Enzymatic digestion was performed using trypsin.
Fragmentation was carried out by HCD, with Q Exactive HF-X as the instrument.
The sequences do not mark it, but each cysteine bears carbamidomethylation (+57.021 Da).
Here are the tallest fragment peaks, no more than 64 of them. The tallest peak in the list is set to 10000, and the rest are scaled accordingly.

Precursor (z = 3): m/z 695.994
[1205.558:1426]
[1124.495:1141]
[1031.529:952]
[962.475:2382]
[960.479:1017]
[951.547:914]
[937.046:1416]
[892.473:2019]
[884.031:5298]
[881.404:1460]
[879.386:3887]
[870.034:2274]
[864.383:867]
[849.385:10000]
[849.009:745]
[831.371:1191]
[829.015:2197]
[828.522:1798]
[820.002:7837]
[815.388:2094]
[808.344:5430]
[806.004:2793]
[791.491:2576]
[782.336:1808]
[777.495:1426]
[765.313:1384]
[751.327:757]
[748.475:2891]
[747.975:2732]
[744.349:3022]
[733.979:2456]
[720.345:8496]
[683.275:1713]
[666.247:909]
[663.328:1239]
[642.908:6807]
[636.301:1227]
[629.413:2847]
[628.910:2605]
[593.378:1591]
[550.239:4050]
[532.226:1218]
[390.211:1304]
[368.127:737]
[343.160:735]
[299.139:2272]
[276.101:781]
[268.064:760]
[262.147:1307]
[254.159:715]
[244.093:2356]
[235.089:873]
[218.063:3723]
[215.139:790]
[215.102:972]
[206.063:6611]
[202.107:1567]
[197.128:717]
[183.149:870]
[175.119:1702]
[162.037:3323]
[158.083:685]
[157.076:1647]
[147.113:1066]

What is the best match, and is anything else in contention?
YYGGNQVVDQIEGLCQSR (prob. 99%)

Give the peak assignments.
y1 175.119
y2 262.147
y3 390.211
y4 550.239
y5 663.328
y6 720.345
y7 849.385
y8 962.475
y10 1205.558
b6 683.275
b7 782.336
b8 881.404
b10 1124.495
y4-H2O 532.226
y7-H2O 831.371
b6-NH3 666.247
b7-NH3 765.313
b8-NH3 864.383
a2 299.139
internal VDQ 343.160

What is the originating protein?
Serine hydroxymethyltransferase (SHMT2, D8LFD6), residues 72 to 89.

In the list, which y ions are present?
y1, y2, y3, y4, y5, y6, y7, y8 and y10.

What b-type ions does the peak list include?
b6, b7, b8 and b10.

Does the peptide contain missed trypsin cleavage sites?
Count: 0.